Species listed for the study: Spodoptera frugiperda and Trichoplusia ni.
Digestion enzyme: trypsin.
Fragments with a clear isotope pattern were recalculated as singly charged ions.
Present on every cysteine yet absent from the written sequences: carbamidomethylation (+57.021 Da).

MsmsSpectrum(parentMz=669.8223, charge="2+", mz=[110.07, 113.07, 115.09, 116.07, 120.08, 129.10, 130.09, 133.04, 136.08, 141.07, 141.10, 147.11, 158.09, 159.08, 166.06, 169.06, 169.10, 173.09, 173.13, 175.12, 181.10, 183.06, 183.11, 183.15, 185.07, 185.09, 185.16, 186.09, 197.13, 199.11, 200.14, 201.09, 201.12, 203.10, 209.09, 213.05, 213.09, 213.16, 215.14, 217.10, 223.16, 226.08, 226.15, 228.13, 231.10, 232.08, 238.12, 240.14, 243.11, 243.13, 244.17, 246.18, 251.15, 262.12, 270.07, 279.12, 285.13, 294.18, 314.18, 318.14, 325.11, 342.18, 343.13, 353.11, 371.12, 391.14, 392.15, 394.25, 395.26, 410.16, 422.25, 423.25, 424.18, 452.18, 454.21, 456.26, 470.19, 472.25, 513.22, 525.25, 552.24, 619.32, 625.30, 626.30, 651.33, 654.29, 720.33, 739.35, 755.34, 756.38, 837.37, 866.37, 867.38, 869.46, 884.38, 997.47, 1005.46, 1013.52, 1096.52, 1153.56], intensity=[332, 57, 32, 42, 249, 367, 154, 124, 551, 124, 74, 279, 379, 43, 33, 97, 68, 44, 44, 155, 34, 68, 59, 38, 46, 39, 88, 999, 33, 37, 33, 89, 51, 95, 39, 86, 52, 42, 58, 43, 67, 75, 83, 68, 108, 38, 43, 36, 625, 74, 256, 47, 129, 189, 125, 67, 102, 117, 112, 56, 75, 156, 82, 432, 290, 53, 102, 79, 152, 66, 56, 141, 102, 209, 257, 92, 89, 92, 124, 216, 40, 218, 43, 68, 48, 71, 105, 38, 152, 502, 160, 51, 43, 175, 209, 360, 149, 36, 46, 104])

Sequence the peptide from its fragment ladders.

For the precursor at m/z 669.8223 in charge state 2+, the neutral mass is 1337.630 Da.

y-ion series, C-terminus onward, starting at 19.018 (water plus a proton):
y1 147.11: +128.09 = K
y2 294.18: +147.07 = F
y3 454.21: +160.03 = C(+57.02)
y4 525.25: +71.04 = A
y5 654.29: +129.04 = E
y6 755.34: +101.05 = T
y7 884.38: +129.04 = E
y8 997.47: +113.09 = L/I
y 1153.56: +156.09 = a gap consistent with R, or G + V
Last y ion to MH+: 185.08 = a gap consistent with A + N, or G + Q

b fragments, read from the N-terminus, starting with one proton (1.007):
b2 186.09: +185.08 = a gap consistent with A + N, or G + Q
b3 243.11: +57.02 = G
b4 342.18: +99.07 = V

Sequence with mass gaps: {185.08}GVLETEACFK. L is written for L/I.

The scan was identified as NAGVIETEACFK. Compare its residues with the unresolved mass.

Gap 185.08 -> NA (185.080)
Whole peptide: calculated 1337.629 Da, measured 1337.630.

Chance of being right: 0.99
Fragment assignments:
y1 147.11
y2 294.18
y3 454.21
y4 525.25
y5 654.29
y6 755.34
y7 884.38
y8 997.47
y10 1153.56
b2 186.09
b3 243.11
b4 342.18
y1-H2O 129.10
y1-NH3 130.09
y7-H2O 866.37
b2-NH3 169.06
b3-NH3 226.08
a2 158.09
a4 314.18
AGV internal 228.13
immonium F 120.08
immonium C(cam) 133.04